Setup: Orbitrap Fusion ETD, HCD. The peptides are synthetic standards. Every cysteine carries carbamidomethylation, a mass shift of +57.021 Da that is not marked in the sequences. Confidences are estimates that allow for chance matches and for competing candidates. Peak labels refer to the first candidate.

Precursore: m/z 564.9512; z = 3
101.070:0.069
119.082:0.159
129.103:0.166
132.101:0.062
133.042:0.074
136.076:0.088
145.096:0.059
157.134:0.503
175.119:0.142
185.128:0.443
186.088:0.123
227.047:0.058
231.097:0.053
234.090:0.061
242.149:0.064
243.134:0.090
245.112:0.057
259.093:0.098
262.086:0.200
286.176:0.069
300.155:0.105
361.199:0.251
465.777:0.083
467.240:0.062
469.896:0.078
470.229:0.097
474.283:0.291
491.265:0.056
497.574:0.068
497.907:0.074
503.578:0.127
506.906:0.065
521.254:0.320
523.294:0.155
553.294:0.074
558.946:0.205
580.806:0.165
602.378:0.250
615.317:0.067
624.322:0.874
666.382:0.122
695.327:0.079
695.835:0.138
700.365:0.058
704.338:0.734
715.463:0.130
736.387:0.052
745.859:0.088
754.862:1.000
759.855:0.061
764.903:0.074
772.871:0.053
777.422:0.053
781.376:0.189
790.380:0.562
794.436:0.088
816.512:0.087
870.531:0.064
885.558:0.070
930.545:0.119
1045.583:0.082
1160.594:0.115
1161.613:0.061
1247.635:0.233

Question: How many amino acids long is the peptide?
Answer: Its length is 14 residues.

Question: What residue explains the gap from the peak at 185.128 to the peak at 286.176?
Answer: A gap of 101.048 fits threonine (T), residue mass 101.048.

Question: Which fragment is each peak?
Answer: 133.042 imm. C(cam), 157.134 a2, 175.119 y1, 185.128 b2, 234.090 int. TC-CO, 262.086 int. TC, 286.176 b3, 361.199 y2, 465.777 y7(2+), 469.896 y11(3+), 470.229 y11(3+) 13C, 474.283 y3, 503.578 y12(3+), 523.294 y8(2+), 558.946 precursor-H2O(3+), 580.806 y9(2+), 602.378 y4, 615.317 y10-H2O(2+), 624.322 y10(2+), 695.327 y11-H2O(2+), 704.338 y11(2+), 715.463 y5, 745.859 y12-H2O(2+), 754.862 y12(2+), 781.376 y13-H2O(2+), 790.380 y13(2+), 816.512 y6, 930.545 y7, 1045.583 y8, 1160.594 y9, 1161.613 y9 13C, 1247.635 y10

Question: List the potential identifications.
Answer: IATCSDDNTLKIWR, 99%